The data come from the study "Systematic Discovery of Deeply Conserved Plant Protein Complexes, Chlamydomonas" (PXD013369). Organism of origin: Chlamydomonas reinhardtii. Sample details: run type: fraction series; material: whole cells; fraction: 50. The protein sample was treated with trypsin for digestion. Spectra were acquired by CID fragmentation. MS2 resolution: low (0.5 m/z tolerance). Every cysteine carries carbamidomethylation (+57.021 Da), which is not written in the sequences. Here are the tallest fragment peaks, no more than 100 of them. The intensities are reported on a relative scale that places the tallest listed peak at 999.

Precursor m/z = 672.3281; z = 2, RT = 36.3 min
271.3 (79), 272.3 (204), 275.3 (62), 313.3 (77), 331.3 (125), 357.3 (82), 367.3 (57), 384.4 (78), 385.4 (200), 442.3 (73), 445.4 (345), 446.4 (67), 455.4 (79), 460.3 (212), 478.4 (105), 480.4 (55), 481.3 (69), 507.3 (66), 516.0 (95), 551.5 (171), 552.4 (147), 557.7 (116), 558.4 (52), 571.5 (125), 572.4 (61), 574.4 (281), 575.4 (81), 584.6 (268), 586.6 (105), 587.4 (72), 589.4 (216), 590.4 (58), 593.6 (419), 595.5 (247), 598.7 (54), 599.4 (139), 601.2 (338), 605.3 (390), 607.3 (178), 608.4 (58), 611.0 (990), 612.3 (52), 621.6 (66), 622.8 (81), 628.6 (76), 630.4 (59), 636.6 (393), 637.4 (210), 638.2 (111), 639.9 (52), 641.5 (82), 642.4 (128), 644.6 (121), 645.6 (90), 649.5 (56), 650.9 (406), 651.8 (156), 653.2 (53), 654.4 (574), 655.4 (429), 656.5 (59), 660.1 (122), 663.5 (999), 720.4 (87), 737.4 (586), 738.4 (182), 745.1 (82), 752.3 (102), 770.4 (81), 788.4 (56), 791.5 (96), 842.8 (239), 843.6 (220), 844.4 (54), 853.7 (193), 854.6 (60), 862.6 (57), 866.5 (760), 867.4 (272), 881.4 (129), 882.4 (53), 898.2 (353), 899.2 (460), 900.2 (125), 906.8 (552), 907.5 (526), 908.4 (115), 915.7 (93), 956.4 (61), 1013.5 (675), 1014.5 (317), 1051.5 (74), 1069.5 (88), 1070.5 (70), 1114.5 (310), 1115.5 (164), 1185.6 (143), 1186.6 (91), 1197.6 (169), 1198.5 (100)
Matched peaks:
275.3,y2 +QK
445.4,y4 +GL
574.4,y5 +E
737.4,y6 +Y
866.5,y7 +E
1013.5,y8 +F
507.3,y8²⁺
1114.5,y9 +T
1185.6,y10 +A
593.6,y10²⁺
331.3,b4
478.4,b5 +F
607.3,b6 +E
770.4,b7 +Y
956.4,b9 +EG
1069.5,b10 +L
1197.6,b11 +Q
720.4,y6-NH3
313.3,b4-H2O
460.3,b5-H2O
589.4,b6-H2O
752.3,b7-H2O
881.4,b8-H2O
1051.5,b10-H2O
663.5,precursor-H2O²⁺
446.4,y4+i
575.4,y5+i
590.4,b6-H2O+i
608.4,b6+i
738.4,y6+i
867.4,y7+i
1014.5,y8+i
1070.5,b10+i
1115.5,y9+i
1186.6,y10+i
1198.5,b11+i
ID: SAATFEYEGLQK
Confidence: 0.99
Mods: none
Elemental formula: C60H90N14O21
Calculated mass: 1342.6405 Da
Mass error: +0.9 ppm
Matched intensity: 41%
Taxon: Chlamydomonas reinhardtii
Neutral mass: 1342.642 Da
Order not fixed by the main ion series: S1-A2